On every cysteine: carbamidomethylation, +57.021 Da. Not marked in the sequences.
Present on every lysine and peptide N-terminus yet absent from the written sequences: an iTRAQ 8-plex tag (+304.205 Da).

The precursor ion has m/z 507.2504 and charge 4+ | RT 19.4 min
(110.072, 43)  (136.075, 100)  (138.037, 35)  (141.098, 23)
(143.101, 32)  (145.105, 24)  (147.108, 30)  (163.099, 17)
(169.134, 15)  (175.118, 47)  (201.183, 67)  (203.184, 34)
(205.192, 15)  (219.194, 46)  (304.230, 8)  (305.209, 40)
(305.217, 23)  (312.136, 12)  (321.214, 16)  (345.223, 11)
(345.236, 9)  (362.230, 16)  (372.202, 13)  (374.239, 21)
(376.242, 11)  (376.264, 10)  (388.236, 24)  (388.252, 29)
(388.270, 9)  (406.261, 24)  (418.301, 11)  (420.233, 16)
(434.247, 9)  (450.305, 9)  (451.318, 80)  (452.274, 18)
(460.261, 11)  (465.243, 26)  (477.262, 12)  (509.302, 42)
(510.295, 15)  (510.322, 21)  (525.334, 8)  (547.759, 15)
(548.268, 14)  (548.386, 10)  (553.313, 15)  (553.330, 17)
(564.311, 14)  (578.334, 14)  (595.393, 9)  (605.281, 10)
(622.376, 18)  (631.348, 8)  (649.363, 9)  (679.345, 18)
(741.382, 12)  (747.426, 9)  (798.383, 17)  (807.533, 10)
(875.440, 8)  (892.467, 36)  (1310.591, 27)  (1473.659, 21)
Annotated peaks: {"136.08": "Y immonium", "175.12": "y1", "406.26": "b1", "525.33": "a2", "547.76": "y9²⁺", "553.33": "b2", "564.31": "y4", "605.28": "y10²⁺", "679.35": "y5", "875.44": "y7-NH3", "892.47": "y7", "1310.59": "y11", "1473.66": "y12"}
Assignment: TFYTDSN[+0.9840]GRDFIER
Probability correct: 98%
Alternative assignments: none close
Molecular formula: C82[13C]7H132N23[15N]O30
Theoretical neutral mass: 2024.9746 Da
Precursor mass error: -1.1 ppm
Matched intensity: 25%
Bond coverage: 9 of 13
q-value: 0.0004
Precursor neutral mass: 2024.972 Da
Residues whose order the peaks leave open: S6-N7, G8-R9, F11-E13

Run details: Sampled organism(s): Arachis hypogaea. Recorded for this sample: run type: fraction series; material: shell; extract: high-pH reversed-phase peptide fraction; itraq channels: mixed treatment conditions. Digestion was done with trypsin. The data come from TripleTOF 5600.